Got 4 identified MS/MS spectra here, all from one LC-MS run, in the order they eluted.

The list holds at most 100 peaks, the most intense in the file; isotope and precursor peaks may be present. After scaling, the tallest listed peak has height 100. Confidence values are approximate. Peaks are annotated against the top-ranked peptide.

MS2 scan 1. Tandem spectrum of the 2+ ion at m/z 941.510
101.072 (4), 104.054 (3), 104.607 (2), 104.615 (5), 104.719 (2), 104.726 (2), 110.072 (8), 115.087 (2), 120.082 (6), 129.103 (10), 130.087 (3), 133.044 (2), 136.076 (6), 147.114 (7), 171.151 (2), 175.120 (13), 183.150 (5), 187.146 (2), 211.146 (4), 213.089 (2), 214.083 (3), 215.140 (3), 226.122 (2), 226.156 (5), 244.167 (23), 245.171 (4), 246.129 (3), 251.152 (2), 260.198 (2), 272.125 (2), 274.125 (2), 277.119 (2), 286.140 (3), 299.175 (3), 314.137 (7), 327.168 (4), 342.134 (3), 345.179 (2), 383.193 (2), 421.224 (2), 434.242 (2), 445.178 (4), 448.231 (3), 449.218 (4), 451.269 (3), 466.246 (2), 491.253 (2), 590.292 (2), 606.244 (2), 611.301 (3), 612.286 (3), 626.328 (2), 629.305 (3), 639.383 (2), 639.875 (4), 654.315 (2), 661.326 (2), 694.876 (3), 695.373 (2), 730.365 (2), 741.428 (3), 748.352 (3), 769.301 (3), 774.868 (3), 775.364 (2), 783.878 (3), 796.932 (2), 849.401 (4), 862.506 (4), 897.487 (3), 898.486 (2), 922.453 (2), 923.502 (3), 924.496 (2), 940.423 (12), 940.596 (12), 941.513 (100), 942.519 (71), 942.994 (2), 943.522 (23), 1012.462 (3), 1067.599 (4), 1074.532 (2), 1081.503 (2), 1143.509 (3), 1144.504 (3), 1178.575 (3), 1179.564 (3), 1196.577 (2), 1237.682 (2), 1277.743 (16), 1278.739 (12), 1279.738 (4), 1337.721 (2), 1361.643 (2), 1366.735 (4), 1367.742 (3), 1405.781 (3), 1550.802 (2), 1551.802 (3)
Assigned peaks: 175.12 [y1] | 1067.60 [y11] | 1277.74 [y13] | 345.18 [b4] | 214.08 [b3-H2O] | 327.17 [b4-H2O] | 101.07 [immonium Q] | 104.05 [immonium M] | 110.07 [immonium H] | 1278.74 [y13 M+1] | 1279.74 [y13 M+2]
Assignment: GSSIMQPLGGAHTGSLLVR with an M+1 precursor [0.85]
Formula: C80H137N25O25S
Monoisotopic mass: 1879.9938 Da
Explained intensity: 13%
Bonds covered: 4 of 18

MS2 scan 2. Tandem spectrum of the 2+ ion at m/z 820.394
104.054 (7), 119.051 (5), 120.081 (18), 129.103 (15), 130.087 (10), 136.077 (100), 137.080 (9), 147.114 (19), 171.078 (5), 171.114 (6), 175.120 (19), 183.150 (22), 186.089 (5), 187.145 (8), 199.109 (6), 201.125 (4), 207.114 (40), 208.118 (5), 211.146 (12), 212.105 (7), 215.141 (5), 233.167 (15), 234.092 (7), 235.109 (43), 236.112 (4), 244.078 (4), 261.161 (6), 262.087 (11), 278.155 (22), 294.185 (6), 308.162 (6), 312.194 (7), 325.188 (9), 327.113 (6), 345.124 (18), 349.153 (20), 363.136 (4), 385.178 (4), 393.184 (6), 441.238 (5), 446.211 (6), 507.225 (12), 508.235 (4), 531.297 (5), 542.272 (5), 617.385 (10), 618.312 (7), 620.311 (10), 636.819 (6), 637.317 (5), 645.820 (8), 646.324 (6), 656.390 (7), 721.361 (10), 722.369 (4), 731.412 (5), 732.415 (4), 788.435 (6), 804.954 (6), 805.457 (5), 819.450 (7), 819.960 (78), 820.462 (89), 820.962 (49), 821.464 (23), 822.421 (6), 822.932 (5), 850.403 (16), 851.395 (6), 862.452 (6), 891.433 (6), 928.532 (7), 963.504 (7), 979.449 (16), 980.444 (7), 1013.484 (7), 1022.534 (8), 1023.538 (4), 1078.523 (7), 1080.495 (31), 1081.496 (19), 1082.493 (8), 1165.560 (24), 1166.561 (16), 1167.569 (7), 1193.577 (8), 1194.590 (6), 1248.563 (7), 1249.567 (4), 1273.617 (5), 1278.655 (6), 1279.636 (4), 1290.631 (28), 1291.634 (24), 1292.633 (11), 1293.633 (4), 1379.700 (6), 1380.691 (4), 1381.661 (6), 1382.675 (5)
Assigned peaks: 147.11 [y1] | 278.16 [y2] | 393.18 [y3] | 507.23 [y4] | 620.31 [y5] | 721.36 [y6] | 850.40 [y7] | 979.45 [y8] | 1080.50 [y9] | 1193.58 [y10] | 1290.63 [y11] | 645.82 [y11++] | 235.11 [b2] | 349.15 [b3] | 446.21 [b4] | 129.10 [y1-H2O] | 130.09 [y1-NH3] | 1273.62 [y11-NH3] | 636.82 [y11-H2O++] | 207.11 [a2] | 183.15 [int(PL-CO)] | 186.09 [int(AN)] | 187.15 [int(LT-CO)] | 211.15 [int(PL)] | 212.11 [int(NP)] | 215.14 [int(LT)] | 294.19 [int(PLT-H2O)] | 312.19 [int(PLT)] | 325.19 [int(NPL)] | 441.24 [int(PLTE)] | 104.05 [immonium M] | 136.08 [immonium Y] | 137.08 [immonium Y M+1] | 208.12 [a2 M+1] | 236.11 [b2 M+1] | 637.32 [y11-H2O++ M+1] | 646.32 [y11++ M+1] | 722.37 [y6 M+1] | 980.44 [y8 M+1] | 1081.50 [y9 M+1] | 1082.49 [y9 M+2] | 1194.59 [y10 M+1] | 1291.63 [y11 M+1] | 1292.63 [y11 M+2] | 1293.63 [y11 M+3]
Assignment: YANPLTEETLNDMK with an M+1 precursor [0.99]
Formula: C70H111N17O26S
Monoisotopic mass: 1637.7607 Da
Explained intensity: 51%
Bonds covered: 12 of 13

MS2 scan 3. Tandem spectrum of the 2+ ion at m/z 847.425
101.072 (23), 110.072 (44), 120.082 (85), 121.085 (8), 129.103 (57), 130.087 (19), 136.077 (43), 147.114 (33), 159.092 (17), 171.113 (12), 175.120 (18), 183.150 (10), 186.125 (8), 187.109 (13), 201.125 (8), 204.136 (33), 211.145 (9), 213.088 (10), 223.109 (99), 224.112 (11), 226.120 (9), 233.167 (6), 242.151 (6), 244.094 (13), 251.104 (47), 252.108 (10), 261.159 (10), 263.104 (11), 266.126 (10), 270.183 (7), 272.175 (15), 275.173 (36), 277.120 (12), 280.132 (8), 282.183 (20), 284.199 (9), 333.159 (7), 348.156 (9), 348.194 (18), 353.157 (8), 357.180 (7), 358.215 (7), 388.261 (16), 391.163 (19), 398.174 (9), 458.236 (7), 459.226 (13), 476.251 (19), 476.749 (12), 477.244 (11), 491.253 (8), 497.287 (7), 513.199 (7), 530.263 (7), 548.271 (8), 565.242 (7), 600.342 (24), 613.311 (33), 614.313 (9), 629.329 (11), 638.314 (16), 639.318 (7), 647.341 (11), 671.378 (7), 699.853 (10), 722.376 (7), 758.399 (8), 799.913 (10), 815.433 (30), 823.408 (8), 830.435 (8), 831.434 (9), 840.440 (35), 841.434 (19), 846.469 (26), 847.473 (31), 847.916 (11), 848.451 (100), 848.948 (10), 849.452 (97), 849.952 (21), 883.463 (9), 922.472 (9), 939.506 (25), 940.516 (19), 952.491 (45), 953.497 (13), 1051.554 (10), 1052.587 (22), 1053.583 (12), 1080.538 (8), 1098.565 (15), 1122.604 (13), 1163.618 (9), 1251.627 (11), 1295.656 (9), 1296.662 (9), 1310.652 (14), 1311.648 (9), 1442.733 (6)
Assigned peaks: 147.11 [y1] | 261.16 [y2] | 348.19 [y3] | 476.25 [y4] | 613.31 [y5] | 840.44 [y7] | 939.51 [y8] | 1052.59 [y9] | 1295.66 [y11] | 1442.73 [y12] | 251.10 [b2] | 398.17 [b3] | 513.20 [b4] | 1080.54 [b9] | 129.10 [y1-H2O] | 130.09 [y1-NH3] | 458.24 [y4-H2O] | 459.23 [y4-NH3] | 823.41 [y7-NH3] | 922.47 [y8-NH3] | 1163.62 [y10-NH3] | 223.11 [a2] | 242.15 [int(QL)] | 244.09 [int(DQ)] | 263.10 [int(FD)] | 266.13 [int(HQ)] | 353.16 [int(HQS)] | 357.18 [int(DQL)] | 391.16 [int(FDQ)] | 101.07 [immonium Q] | 110.07 [immonium H] | 120.08 [immonium F] | 136.08 [immonium Y] | 121.09 [immonium F M+1] | 224.11 [a2 M+1] | 252.11 [b2 M+1] | 614.31 [y5 M+1] | 940.52 [y8 M+1] | 1053.58 [y9 M+1] | 1296.66 [y11 M+1]
Assignment: SYFDQLVNLHQSNK with an M+1 precursor [0.99]
Formula: C75H113N21O24
Monoisotopic mass: 1691.8267 Da
Explained intensity: 47%
Bonds covered: 11 of 13

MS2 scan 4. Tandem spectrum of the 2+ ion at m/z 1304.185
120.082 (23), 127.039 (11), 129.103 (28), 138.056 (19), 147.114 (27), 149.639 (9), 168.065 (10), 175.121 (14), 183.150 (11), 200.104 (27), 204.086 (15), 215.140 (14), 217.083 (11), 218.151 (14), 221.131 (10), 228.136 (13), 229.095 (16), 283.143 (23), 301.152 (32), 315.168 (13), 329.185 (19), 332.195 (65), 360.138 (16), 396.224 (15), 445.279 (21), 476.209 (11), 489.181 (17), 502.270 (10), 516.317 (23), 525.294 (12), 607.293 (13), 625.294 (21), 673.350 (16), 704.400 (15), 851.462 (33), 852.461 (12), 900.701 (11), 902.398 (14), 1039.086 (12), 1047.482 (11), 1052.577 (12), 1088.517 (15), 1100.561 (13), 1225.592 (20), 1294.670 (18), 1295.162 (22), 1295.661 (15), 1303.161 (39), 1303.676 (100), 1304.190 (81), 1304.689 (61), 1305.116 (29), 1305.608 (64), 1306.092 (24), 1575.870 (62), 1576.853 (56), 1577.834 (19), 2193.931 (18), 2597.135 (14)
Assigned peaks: 147.11 [y1] | 218.15 [y2] | 332.20 [y3] | 445.28 [y4] | 516.32 [y5] | 704.40 [y7] | 851.46 [y8] | 1575.87 [y14] | 200.10 [b2] | 301.15 [b3] | 902.40 [b8] | 129.10 [y1-H2O] | 315.17 [y3-NH3] | 283.14 [b3-H2O] | 396.22 [b4-H2O] | 625.29 [b6-NH3] | 1294.67 [p-NH3++] | 215.14 [int(TI)] | 228.14 [int(IN)] | 229.10 [int(NN)] | 329.19 [int(TIN)] | 360.14 [int(NNM)] | 489.18 [int(NNME)] | 120.08 [immonium F] | 852.46 [y8 M+1] | 1295.16 [p-NH3++ M+1] | 1295.66 [p-NH3++ M+2]
Assignment: AQTINNMEKPWLQSIFSTAINAK with an M+2 precursor [0.98]
Formula: C116H185N31O35S
Monoisotopic mass: 2604.3370 Da
Explained intensity: 45%
Bonds covered: 11 of 22

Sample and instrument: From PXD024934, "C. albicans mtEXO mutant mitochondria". Species of origin: Candida albicans. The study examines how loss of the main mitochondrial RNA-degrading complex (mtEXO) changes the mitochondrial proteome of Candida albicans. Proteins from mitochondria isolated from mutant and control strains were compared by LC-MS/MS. Sample details: material: isolated mitochondria; extract: FASP trypsin digest. Protease for the digest: trypsin. Spectra were acquired by HCD fragmentation; the instrument was LTQ Orbitrap Elite.